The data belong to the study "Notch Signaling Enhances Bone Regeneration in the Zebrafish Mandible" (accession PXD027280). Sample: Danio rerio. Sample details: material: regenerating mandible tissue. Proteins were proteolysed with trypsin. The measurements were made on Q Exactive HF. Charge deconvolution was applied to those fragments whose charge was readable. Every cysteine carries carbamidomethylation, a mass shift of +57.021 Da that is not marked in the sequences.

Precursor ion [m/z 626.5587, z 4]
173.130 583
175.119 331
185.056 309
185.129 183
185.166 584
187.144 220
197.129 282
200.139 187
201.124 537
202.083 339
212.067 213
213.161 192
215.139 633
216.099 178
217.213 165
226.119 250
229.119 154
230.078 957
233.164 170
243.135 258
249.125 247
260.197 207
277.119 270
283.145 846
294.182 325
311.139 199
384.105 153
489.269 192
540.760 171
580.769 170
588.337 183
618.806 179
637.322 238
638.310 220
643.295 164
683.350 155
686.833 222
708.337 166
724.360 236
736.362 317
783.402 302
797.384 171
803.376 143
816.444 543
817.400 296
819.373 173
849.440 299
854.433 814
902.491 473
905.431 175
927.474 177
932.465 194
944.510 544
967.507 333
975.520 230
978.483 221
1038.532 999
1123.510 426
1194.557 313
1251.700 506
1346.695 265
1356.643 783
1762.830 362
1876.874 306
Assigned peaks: 260.197 [y2], 783.402 [y6], 854.433 [y7], 967.507 [y8], 230.078 [b2], 637.322 [y5-NH3], 212.067 [b2-H2O], 202.083 [a2]
Possible peptides: {"DNINSLFHHCVQALAEEHQIK": "90%"}
Modified residues: only the fixed ones
Monoisotopic mass: 2502.2074 Da
Cleavages seen: 5 of 20
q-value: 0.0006
Stretches of unproven order: D1-N2, I3-A13, E16-Q19, I20-K21